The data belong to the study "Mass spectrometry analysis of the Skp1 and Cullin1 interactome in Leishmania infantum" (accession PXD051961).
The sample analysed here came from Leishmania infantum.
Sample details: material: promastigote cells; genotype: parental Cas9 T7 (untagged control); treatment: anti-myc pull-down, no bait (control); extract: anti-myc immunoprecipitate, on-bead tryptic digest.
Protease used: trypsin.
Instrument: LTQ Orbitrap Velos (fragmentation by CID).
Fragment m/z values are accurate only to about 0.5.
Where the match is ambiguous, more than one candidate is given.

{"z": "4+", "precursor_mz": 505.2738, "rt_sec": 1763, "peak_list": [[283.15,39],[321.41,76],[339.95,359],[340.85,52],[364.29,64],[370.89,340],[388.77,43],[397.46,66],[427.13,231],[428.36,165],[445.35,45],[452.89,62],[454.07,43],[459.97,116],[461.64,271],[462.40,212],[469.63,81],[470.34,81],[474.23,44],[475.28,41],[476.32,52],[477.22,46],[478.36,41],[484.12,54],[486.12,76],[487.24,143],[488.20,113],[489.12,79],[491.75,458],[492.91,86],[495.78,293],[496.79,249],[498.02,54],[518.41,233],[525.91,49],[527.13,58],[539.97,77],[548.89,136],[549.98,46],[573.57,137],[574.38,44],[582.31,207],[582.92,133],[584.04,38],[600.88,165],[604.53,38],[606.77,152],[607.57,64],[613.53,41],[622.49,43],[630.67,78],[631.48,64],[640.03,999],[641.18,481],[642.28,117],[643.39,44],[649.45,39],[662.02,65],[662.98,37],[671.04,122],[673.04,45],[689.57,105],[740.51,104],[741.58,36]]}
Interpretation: HLIYNVDQLEDPHLALK [0.99]
Monoisotopic mass: 2017.0633 Da; Intensity explained: 36%; Taxon: Leishmania infantum; Order taken from the database: H1-I3, Y4-N5, E10-D11, P12-K17
Interpreted peaks:
- y6²⁺, 339.95
- y8²⁺, 461.64
- y9²⁺, 518.41
- y10²⁺, 582.31
- y11²⁺, 640.03
- y12²⁺, 689.57
- b3, 364.29
- b6, 740.51
- b6²⁺, 370.89
- b9²⁺, 548.89
- b11²⁺, 671.04
- b6 isotope, 741.58